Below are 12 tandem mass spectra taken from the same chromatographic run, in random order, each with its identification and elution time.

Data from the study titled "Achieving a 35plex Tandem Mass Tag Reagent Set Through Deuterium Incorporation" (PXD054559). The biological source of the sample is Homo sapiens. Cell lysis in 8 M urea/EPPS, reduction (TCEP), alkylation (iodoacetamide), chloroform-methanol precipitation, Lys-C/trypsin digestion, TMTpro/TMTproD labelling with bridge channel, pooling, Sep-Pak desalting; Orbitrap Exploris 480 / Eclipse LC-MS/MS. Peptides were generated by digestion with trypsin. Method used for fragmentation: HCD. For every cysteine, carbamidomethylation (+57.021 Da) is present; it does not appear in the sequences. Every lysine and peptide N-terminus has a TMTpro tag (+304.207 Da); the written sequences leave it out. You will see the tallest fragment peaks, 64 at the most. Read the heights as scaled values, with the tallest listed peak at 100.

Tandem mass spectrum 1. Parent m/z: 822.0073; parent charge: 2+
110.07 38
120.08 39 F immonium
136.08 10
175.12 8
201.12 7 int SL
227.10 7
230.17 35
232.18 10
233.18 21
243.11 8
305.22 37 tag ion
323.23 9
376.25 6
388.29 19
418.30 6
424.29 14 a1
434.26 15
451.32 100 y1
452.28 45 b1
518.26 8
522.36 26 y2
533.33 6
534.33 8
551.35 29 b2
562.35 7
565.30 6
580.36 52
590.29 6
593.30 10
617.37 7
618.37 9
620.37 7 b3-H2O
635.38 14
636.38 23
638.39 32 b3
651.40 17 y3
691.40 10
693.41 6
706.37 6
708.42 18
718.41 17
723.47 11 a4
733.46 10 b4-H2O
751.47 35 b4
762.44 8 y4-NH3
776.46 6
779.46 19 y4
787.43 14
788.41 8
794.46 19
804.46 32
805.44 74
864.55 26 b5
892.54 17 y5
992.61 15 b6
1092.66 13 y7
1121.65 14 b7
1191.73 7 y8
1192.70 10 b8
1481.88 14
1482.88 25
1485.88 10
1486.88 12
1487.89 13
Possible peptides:
1. FVSLLQEAK	99%
RT: 81.9 min

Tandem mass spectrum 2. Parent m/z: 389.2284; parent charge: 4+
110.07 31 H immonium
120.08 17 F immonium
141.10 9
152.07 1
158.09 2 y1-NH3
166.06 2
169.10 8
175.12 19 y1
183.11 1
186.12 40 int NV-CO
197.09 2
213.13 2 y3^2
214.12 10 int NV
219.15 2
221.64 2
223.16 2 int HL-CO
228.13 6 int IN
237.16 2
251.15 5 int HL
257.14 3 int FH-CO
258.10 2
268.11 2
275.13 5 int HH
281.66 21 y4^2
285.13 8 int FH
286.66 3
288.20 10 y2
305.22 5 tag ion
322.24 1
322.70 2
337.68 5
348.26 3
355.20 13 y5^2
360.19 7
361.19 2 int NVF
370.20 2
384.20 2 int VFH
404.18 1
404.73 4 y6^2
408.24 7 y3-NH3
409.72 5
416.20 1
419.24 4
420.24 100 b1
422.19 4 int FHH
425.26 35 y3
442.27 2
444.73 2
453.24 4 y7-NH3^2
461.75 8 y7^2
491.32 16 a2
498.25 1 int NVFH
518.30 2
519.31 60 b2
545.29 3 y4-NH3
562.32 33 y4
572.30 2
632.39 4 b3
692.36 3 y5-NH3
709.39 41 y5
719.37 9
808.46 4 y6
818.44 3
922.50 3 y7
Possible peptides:
1. DVINVFHHLR	99%
RT: 47.9 min

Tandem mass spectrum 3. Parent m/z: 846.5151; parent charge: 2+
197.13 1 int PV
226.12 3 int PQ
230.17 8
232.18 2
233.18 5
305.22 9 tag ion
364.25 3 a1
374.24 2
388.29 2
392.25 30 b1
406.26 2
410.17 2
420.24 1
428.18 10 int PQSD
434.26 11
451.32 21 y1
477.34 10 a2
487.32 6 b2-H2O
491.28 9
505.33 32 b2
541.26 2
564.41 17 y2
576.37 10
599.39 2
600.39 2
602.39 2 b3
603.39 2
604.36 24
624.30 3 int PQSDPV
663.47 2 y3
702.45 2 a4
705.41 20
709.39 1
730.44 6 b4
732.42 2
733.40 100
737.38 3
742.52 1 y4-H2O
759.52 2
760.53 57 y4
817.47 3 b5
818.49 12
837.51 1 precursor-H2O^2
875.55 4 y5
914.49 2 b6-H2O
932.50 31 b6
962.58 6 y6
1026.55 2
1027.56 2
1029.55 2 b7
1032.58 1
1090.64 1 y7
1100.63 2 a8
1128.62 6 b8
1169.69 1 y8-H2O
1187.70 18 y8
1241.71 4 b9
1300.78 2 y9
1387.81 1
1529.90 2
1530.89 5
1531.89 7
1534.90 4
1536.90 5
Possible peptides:
1. SLPQSDPVLK	99%
RT: 46.1 min

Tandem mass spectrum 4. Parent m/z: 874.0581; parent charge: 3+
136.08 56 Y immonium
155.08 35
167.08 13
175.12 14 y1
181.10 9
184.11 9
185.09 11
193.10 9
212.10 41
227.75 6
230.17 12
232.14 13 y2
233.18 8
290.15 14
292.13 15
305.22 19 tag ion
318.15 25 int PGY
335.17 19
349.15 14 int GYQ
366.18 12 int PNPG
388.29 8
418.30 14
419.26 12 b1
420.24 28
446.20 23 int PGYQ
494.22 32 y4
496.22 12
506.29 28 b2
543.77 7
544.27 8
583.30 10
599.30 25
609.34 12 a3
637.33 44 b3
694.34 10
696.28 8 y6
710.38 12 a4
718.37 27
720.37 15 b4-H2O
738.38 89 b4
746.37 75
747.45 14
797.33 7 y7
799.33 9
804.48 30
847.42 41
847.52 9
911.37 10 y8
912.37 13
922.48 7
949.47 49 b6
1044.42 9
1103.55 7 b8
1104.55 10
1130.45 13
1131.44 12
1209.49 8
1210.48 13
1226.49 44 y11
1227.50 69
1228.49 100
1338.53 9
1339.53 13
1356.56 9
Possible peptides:
1. NSMTPNPGYQPSMNTSDMMGR	99%
RT: 46.7 min

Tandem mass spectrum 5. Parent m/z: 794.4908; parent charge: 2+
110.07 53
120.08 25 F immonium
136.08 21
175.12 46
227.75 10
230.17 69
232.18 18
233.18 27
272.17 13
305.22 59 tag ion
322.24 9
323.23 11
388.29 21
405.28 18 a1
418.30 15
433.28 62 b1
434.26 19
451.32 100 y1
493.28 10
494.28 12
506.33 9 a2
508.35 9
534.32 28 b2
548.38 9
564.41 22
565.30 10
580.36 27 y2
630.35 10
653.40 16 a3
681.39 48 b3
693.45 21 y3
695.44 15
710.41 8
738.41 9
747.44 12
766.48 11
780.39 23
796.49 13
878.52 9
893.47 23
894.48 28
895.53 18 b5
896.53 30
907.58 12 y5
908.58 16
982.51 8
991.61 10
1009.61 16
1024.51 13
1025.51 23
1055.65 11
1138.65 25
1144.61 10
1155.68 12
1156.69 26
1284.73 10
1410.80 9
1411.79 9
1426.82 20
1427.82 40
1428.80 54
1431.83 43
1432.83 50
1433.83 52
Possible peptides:
1. QTFITLEK	90%
RT: 59.9 min

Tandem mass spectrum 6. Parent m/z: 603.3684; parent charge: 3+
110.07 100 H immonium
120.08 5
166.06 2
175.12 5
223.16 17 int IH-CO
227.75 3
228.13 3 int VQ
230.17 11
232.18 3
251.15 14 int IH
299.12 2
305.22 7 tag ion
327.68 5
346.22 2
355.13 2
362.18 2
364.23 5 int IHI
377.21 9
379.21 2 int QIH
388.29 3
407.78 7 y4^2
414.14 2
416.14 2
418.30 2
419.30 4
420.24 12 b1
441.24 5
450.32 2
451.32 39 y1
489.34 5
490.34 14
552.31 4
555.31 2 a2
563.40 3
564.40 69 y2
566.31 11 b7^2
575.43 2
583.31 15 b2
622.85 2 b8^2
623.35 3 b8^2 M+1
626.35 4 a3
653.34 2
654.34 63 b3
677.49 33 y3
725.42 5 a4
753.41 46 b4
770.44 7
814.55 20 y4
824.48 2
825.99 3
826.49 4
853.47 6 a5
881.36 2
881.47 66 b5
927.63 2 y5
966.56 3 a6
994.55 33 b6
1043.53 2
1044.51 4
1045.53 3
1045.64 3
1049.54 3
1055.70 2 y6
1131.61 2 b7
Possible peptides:
1. DYAVQIHILK	99%
RT: 60.9 min

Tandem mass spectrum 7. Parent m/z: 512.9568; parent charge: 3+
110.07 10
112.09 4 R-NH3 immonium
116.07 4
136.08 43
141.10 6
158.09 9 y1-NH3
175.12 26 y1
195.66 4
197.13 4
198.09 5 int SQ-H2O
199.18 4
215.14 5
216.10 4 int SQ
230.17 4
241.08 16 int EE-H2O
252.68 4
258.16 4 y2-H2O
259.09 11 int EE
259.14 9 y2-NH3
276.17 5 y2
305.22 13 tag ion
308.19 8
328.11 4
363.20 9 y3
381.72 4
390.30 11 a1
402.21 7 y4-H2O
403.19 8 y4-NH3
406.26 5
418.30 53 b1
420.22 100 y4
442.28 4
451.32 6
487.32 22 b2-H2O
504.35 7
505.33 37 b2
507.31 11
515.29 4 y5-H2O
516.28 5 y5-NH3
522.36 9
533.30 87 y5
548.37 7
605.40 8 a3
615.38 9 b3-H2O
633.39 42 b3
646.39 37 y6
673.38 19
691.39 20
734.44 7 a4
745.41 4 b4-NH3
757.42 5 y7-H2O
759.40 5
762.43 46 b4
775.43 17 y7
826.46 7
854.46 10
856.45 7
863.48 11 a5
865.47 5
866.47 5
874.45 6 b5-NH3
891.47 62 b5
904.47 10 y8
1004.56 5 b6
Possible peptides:
1. LSQEEILGSTR	99%
RT: 41.4 min

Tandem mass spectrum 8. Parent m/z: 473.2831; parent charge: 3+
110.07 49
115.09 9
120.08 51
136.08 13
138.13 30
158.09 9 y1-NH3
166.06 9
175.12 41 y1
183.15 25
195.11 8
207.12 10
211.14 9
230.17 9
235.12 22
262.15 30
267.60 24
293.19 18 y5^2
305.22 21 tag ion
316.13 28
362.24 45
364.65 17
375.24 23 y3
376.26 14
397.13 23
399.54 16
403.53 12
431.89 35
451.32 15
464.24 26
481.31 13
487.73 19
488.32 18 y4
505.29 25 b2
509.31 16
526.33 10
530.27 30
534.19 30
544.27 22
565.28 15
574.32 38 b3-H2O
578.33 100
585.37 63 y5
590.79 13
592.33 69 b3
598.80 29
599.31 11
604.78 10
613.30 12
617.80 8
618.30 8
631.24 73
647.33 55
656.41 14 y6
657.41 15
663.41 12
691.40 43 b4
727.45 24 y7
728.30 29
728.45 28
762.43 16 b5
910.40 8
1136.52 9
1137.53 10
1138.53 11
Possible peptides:
1. AESVAAPITVR	99%
RT: 36.0 min

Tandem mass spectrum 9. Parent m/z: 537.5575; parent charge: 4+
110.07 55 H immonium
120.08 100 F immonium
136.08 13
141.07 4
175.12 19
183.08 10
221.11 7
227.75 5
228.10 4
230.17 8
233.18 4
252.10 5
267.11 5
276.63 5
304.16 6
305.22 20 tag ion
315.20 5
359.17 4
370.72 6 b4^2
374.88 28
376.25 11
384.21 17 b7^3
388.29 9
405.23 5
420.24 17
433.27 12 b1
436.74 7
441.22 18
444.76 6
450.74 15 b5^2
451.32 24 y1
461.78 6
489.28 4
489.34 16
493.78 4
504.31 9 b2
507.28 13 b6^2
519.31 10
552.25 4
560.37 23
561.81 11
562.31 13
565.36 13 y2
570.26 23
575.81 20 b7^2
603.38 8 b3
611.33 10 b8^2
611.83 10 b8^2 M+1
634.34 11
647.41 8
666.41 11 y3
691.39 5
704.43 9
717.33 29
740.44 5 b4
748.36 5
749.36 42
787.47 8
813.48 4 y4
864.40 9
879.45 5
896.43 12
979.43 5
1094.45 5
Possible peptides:
1. QAVHCIHAIFTNK	99%
Probably co-isolated: DVDDFFEHER, charge 3, m/z 538.26; its peaks: 175.12 [y1], 304.16 [y2], 441.22 [y3], 519.31 [b2], 570.26 [y4], 634.34 [b3], 717.33 [y5], 749.36 [b4], 864.40 [y6], 896.43 [b5], 979.43 [y7], 1094.45 [y8]
RT: 44.0 min

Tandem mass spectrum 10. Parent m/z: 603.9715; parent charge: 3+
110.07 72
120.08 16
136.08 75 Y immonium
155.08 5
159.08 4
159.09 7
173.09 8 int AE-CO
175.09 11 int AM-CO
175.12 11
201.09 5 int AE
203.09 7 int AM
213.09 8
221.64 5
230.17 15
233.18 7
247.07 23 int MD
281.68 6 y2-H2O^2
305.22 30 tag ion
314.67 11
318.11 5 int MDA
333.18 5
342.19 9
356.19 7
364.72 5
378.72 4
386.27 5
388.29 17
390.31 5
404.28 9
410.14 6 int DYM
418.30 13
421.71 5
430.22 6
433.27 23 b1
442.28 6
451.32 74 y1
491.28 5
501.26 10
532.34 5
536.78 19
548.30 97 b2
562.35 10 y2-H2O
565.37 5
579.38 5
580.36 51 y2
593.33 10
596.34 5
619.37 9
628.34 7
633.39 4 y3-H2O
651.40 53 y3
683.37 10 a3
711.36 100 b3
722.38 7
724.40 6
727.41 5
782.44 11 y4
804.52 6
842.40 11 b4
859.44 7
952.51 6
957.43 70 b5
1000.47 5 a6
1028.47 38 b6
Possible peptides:
1. QDYMDAMAEK	99%
RT: 44.8 min

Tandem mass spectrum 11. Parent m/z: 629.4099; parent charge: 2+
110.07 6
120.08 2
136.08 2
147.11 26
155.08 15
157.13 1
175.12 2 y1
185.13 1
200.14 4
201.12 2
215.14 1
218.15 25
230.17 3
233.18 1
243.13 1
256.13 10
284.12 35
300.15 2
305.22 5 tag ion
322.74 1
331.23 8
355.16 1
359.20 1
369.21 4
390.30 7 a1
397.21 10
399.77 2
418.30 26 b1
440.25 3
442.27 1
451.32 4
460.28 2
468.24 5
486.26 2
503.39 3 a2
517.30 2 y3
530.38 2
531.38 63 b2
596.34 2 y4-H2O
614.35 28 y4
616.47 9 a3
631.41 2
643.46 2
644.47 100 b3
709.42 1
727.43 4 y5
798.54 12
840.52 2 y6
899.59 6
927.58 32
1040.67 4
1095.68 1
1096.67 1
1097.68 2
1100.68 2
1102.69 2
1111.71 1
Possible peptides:
1. LLIPRWR	85%
RT: 67.2 min

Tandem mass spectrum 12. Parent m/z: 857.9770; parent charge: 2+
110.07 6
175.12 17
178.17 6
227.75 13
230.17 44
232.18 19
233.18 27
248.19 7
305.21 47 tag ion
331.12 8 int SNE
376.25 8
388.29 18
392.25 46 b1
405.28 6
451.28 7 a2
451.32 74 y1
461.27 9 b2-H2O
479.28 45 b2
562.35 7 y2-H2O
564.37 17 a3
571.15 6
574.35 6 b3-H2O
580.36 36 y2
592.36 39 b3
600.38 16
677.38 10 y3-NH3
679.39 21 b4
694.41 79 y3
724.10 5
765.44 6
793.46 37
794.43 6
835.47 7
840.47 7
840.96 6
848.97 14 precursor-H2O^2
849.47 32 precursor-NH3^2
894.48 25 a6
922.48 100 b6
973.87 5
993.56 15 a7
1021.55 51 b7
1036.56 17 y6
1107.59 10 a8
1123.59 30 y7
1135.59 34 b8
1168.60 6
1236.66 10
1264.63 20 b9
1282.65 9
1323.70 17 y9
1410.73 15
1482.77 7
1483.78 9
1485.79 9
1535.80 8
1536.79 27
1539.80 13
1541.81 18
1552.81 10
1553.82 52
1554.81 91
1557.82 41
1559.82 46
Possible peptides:
1. SSLSNEVNEK	99%
RT: 24.6 min